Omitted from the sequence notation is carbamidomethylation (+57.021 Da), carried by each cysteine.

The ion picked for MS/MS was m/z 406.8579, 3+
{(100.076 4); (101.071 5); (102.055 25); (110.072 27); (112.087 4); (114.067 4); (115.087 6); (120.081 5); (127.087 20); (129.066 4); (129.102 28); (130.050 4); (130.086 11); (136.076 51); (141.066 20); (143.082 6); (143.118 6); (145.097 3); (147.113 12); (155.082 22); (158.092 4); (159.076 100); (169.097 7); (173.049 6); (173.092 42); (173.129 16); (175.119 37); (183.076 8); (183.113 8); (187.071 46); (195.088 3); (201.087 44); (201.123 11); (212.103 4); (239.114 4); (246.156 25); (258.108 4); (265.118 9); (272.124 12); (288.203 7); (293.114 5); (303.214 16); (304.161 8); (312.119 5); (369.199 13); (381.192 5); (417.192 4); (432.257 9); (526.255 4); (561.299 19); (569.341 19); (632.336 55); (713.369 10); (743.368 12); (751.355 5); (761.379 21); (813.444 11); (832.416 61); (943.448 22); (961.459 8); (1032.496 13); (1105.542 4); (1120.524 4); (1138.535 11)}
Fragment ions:
175.119 y1 +R
303.214 y2 +K
432.257 y3 +E
561.299 y4 +E
632.336 y5 +A
761.379 y6 +E
381.192 y6++
832.416 y7 +A
961.459 y8 +E
1032.496 y9 +A
187.071 b2 +DA
258.108 b3 +A
158.092 y1-NH3
743.368 y6-H2O
943.448 y8-H2O
159.076 a2
115.087 internal-AA-CO
143.082 internal-AA
173.092 internal-AE-CO
183.076 internal-AE-H2O
201.087 internal-AE
272.124 internal-AAE
102.055 imm E
112.087 imm R-NH3
Candidates:
* DAAEAEAEEKR	very strong
Modified residues: none; Chemical formula: C48H79N15O22; Error: -0.4 ppm; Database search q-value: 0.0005; Precursor neutral mass: 1217.552 Da; Order not shown by the fragments: D1-A2

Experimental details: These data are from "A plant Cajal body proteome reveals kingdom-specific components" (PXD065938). The sample derives from Nicotiana benthamiana. Experimental condition: material: leaf; extract: streptavidin-enriched biotinylated proteins; treatment: biotin labelling; method: Q Exactive HF, top7; pooled peak list. Proteins were subjected to digestion with trypsin. Fragment m/z values are singly charged equivalents where a charge could be assigned, and as recorded otherwise.